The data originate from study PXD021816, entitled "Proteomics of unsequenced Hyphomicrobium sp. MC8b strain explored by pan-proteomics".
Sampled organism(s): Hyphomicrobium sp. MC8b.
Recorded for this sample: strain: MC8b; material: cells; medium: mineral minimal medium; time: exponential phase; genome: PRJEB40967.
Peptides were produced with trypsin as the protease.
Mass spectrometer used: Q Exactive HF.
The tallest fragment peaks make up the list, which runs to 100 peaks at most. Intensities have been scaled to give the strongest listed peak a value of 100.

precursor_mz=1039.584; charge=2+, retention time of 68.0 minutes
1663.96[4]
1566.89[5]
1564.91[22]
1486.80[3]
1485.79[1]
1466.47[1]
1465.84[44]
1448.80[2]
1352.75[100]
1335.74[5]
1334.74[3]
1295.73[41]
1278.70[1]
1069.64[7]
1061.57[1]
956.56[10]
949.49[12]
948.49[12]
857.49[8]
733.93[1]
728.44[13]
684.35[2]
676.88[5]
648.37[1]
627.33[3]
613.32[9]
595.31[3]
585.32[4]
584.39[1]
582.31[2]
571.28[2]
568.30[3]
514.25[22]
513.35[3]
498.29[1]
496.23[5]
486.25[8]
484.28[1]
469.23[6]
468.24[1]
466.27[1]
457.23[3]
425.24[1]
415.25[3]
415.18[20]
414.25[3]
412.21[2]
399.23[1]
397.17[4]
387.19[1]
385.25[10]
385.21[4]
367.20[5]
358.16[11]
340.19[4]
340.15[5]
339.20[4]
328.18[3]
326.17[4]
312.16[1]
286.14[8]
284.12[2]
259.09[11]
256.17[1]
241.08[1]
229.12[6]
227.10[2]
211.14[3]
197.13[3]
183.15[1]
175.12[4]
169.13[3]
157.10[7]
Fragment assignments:
- y(13), 1352.75
- y(14), 1465.84
- y(12), 1295.73
- b(5), 514.25
- y(15), 1564.91
- b(4), 415.18
- y(7), 728.44
- EE internal, 259.09
- VEE internal, 358.16
- y(3), 385.25
- y(9), 956.56
- b(6), 613.32
- y(8), 857.49
- a(5), 486.25
- b(3), 286.14
- b(2), 157.10
- VE internal, 229.12
- y(13)-NH3, 1335.74
- y(13) 2+, 676.88
- y(1), 175.12
- b(4)-H2O, 397.17
- a(6), 585.32
- PE(me)V internal, 340.19
- VVEG internal, 385.21
- PE(me)VVE internal, 568.30
- VEEV internal, 457.23
- y(13)-H2O, 1334.74
- b(6)-H2O, 595.31
- y(4), 513.35
- EVV internal, 328.18
- PL internal, 211.14
- y(14)-NH3, 1448.80
- EE-H2O internal, 241.08
- y(12) 2+, 648.37
- a(4), 387.19
- y(5), 584.39
- y(12)-NH3, 1278.70
- PL-CO internal, 183.15
Candidate sequences:
1) GVEEVVIGPE(me)VVEGSAKPLR (prob. 40%)
Observed mass: 2077.153 Da